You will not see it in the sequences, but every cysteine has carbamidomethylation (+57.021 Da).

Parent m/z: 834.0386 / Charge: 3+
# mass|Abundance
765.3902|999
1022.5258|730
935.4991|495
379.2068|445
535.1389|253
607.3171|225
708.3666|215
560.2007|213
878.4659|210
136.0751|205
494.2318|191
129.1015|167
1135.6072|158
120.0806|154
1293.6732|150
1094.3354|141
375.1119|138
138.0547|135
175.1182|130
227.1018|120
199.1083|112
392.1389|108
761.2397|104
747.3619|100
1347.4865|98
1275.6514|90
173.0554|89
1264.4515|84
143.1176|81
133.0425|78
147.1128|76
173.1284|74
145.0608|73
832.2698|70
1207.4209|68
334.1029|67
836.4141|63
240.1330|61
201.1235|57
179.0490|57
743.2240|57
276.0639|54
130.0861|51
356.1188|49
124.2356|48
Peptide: DGSDCPEAM(ox)DLGTLSGIGTLDGFR 0.99
Chemical formula: C102H162N28O41S2
Mass error: +1.8 ppm
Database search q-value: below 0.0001
Species: Homo sapiens
Measured neutral mass: 2499.094 Da
Order not fixed by the main ion series: D1-G2, S3-D4, P6-E7, M9-D10, G22-F23
Matched peaks:
mz,ion
120.0806,immonium F
133.0425,immonium C(cam)
145.0608,a2
173.0554,b2
173.1284,internal LS-CO
175.1182,y1
199.1083,internal PE-CO
201.1235,internal LS
227.1018,internal PE
276.0639,internal DC
334.1029,internal AM(ox)D
375.1119,b4
379.2068,y3
494.2318,y4
535.1389,b5
560.2007,internal PEAM(ox)D
607.3171,y5
708.3666,y6
743.2240,b7-H2O
761.2397,b7
765.3902,y7
832.2698,b8
878.4659,y8
935.4991,y9
1022.5258,y10
1094.3354,b10
1135.6072,y11
1207.4209,b11
1264.4515,b12
1275.6514,y13-H2O
1293.6732,y13
1347.4865,b13-H2O

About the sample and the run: The sample analysed here came from Homo sapiens. Experimental condition: material: L-PRF conditioned medium; extract: conditioned medium, 3 kDa ultrafiltration. Peptides were produced with trypsin as the protease. Data were collected with HCD fragmentation on LTQ Orbitrap Elite.